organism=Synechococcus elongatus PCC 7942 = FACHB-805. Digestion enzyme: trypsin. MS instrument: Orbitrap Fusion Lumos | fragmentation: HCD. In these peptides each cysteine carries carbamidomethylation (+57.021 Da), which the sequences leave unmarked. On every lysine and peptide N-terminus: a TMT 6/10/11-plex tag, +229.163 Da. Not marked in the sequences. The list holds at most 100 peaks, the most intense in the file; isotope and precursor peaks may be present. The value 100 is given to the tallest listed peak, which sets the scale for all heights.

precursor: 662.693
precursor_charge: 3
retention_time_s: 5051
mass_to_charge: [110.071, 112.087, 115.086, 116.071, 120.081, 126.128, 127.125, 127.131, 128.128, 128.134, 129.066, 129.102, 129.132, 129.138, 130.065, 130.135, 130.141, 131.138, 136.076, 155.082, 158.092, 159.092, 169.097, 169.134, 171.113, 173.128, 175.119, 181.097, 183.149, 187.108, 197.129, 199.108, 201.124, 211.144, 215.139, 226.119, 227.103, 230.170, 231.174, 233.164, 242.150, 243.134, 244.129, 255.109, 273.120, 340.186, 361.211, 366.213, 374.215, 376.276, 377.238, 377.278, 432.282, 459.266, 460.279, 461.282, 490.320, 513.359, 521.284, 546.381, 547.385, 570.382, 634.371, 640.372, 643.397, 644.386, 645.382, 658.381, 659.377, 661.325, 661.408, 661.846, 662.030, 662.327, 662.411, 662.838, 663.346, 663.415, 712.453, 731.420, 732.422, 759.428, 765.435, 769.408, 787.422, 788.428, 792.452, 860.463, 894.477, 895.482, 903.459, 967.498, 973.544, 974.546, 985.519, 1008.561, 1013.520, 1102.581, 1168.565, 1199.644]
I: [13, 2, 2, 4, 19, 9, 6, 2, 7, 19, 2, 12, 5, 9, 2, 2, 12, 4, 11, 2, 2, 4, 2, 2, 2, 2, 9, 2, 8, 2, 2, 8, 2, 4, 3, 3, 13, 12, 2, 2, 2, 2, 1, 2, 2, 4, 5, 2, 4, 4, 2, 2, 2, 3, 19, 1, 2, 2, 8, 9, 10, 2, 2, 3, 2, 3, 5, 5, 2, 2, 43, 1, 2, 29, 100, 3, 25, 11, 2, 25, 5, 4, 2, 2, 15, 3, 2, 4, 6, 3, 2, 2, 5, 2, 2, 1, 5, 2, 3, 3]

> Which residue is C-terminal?
R (arginine).

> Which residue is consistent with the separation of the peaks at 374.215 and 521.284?
Between the peaks lies a gap of 147.069, matching phenylalanine (F), for which the residue mass is 147.068.

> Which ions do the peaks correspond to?
112.087: imm(R-NH3); 120.081: imm(F); 126.128: reporter ion; 127.125: reporter ion; 127.131: reporter ion; 128.128: reporter ion; 128.134: reporter ion; 129.132: reporter ion; 129.138: reporter ion; 130.135: reporter ion; 130.141: reporter ion; 131.138: reporter ion; 158.092: y1-NH3; 175.119: y1; 230.170: whole tag; 231.174: whole tag isotope; 340.186: internal PEL; 361.211: b1; 366.213: y7++; 374.215: y4; 432.282: a2; 460.279: b2; 461.282: b2 isotope; 521.284: y5; 634.371: y6; 640.372: b4-H2O; 658.381: b4; 659.377: b4 isotope; 731.420: y7; 732.422: y7 isotope; 759.428: a5; 769.408: b5-H2O; 787.422: b5; 788.428: b5 isotope; 860.463: y8; 973.544: y9; 974.546: y9 isotope; 985.519: a7; 1013.520: b7; 1102.581: y10; 1199.644: y11

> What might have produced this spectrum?
MVPTEPELEPIFAAGR
ID confidence: confident, 99%

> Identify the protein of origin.
Dihydroorotase, multifunctional complex type (Synpcc7942_0488, Q31QZ9), residues 157 to 172.

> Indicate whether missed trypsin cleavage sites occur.
Zero.

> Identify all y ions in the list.
y1, y4, y5, y6, y7, y8, y9, y10 and y11.